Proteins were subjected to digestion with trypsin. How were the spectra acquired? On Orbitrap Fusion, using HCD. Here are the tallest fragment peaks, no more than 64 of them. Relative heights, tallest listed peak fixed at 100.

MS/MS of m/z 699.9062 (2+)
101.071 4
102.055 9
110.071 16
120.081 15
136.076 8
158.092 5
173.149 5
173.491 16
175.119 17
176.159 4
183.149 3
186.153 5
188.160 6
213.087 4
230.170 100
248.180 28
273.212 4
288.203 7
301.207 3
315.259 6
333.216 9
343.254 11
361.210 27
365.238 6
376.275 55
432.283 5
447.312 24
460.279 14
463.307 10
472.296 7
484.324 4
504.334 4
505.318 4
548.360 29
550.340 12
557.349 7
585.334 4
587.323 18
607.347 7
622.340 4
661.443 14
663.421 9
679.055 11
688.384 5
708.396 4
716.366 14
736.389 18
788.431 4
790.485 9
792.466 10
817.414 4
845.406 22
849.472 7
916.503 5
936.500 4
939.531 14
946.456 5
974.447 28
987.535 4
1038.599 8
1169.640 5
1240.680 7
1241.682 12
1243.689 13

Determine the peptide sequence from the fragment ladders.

The precursor's neutral mass is 1397.798 Da, given m/z 699.9062 and charge 2+.

For the y series, read from the C-terminus and start from water plus a proton (19.018):
y1 376.275: +357.257 = K(+229.16)
y2 463.307: +87.032 = S
y3 550.340: +87.033 = S
y4 663.421: +113.081 = L/I
y5 792.466: +129.045 = E
y6 939.531: +147.065 = F
y7 1038.599: +99.068 = V
From: last y ion; to: whole peptide (MH+); difference: 360.21 = M with the terminal +229.16

b series, N-terminal residue first, counted from a proton (1.007):
b1 361.210: +360.203 = M with the terminal +229.16
b2 460.279: +99.069 = V
b3 607.347: +147.068 = F
b4 736.389: +129.042 = E
b5 849.472: +113.083 = L/I
b6 936.500: +87.028 = S
MH+ less water exceeds the last b ion by 444.29, corresponding to possibly K(+229.16) + S (order not shown)

The match is the peptide [TMT6plex]-MVFELSSK[TMT6plex]. Its calculated mass is 1397.799 Da. Caveat: nothing in these steps tells L from I.

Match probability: 99%
Labelled peaks:
whole tag	230.170
y1+	376.275
b1+	361.210
b4+	736.389
immonium F	120.081
b2+	460.279
y6+	939.531
y3+	550.340
y5+	792.466
y2+	463.307
a1+	333.216
y4+	663.421
immonium E	102.055
y7+	1038.599
b5+	849.472
b3+	607.347
a2+	432.283
b6+	936.500
a4+	708.396